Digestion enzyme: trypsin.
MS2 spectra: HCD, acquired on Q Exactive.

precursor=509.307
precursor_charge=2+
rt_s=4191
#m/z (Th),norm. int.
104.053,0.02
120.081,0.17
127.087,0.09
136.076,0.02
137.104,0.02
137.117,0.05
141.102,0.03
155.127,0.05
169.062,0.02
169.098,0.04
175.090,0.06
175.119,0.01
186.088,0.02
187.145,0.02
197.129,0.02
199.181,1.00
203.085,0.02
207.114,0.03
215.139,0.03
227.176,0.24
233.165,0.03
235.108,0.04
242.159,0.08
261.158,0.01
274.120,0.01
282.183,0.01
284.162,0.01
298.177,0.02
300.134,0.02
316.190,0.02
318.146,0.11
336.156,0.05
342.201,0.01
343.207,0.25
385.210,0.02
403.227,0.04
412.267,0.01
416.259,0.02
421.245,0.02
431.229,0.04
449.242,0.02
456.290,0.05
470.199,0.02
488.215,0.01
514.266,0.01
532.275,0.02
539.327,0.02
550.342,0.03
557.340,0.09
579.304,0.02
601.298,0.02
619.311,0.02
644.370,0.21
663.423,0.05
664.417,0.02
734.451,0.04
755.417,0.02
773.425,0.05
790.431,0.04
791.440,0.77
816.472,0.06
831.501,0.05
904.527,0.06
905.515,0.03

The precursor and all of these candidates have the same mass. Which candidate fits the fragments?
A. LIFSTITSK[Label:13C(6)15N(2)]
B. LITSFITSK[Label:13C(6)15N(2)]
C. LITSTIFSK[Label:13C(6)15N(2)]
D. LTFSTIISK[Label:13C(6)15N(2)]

LIFSTITSK[Label:13C(6)15N(2)], labeled A.

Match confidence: high, 99%
Peak annotations:
155.127	y1+
242.159	y2+
343.207	y3+
456.290	y4+
557.340	y5+
644.370	y6+
791.440	y7+
904.527	y8+
227.176	b2+
137.117	y1-H2O+
539.327	y5-H2O+
773.425	y7-H2O+
199.181	a2+
187.145	int TI-CO
197.129	int TI-H2O
207.114	int FS-CO
215.139	int TI
233.165	int IF-CO
235.108	int FS
261.158	int IF
318.146	int FST-H2O
336.156	int FST
449.242	int IFST
120.081	immonium F